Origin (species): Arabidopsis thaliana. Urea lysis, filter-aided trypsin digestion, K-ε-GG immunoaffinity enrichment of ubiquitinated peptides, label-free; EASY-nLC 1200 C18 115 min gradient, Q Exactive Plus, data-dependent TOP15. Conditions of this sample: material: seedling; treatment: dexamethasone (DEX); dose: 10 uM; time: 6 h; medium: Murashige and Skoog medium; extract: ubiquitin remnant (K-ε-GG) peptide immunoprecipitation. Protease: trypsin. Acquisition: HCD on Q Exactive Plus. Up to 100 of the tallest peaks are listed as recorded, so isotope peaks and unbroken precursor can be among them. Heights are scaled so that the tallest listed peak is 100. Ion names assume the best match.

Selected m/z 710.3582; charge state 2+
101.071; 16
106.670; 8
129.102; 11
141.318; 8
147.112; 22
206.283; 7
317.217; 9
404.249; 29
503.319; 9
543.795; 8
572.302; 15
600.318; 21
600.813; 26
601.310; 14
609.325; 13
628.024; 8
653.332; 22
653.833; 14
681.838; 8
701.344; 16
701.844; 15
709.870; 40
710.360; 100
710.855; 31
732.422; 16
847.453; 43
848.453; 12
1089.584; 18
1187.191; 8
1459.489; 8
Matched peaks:
147.112: y1 +K
317.217: y3 +GL
404.249: y4 +S
503.319: y5 +V
732.422: y7 +TQ
847.453: y8 +D
1089.584: y9 +K(+114.04)
609.325: y10^2 +Q
129.102: y1-H2O
600.318: y10-H2O^2
600.813: y10-NH3^2
701.344: p-H2O^2
710.360: p^2
101.071: immonium Q
601.310: y10-NH3^2 iso1
701.844: p-H2O^2 iso1
848.453: y8 iso1
Putative IDs:
  SDQK(+114.04)DTQVSGLK (99%)
Modified residues: a diglycine remnant of ubiquitin on K4
Calculated mass: 1418.7001 Da
Precursor error: +1.2 ppm
Cleavages seen: 8 of 11
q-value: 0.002